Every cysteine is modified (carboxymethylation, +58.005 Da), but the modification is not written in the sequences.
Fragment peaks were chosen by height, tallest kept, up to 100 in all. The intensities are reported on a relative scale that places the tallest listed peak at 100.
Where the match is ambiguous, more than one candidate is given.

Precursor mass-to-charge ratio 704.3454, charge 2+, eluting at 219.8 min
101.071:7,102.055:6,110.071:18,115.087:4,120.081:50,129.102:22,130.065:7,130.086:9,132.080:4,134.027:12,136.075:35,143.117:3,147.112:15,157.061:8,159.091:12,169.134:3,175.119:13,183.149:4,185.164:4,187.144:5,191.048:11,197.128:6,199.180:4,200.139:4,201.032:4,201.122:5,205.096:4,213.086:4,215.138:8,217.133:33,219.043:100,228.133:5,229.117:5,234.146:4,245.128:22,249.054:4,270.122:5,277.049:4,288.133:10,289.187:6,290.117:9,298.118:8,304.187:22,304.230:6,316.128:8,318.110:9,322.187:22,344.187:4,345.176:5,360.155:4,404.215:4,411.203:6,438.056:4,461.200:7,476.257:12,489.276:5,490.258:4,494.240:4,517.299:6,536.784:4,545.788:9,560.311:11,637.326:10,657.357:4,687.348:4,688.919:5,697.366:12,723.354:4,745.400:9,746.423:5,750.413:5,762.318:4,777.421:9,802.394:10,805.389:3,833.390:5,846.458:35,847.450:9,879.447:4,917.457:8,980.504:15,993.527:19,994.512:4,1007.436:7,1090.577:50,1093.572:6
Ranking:
#1 CGVPFTDLLDAAK: 99%
Error: +0.8 ppm; Explained intensity: 52%; Bond coverage: 9 of 12; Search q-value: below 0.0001; Measured neutral mass: 1406.676 Da
Assigned peaks: 120.081 -> imm F | 129.102 -> y1-18 | 130.086 -> y1-17 | 134.027 -> a1 | 147.112 -> y1 | 169.134 -> VP-28 internal | 191.048 -> a2 | 197.128 -> VP internal | 200.139 -> y2-18 | 201.032 -> b2-18 | 201.122 -> y2-17 | 217.133 -> PF-28 internal | 219.043 -> b2 | 229.117 -> DL internal | 245.128 -> PF internal | 289.187 -> y3 | 290.117 -> a3 | 318.110 -> b3 | 404.215 -> y4 | 461.200 -> PFTD internal | 517.299 -> y5 | 536.784 -> y10-18^2 | 545.788 -> y10^2 | 745.400 -> y7 | 846.458 -> y8 | 993.527 -> y9 | 1090.577 -> y10

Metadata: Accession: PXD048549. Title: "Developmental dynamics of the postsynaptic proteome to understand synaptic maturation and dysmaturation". Species in the dataset: Callithrix jacchus and Mus musculus. Sample details: health: normal; time: adult; extract: postsynaptic density fraction. The proteins had been digested by trypsin. Fragmentation was carried out by HCD, with Q Exactive HF-X as the instrument.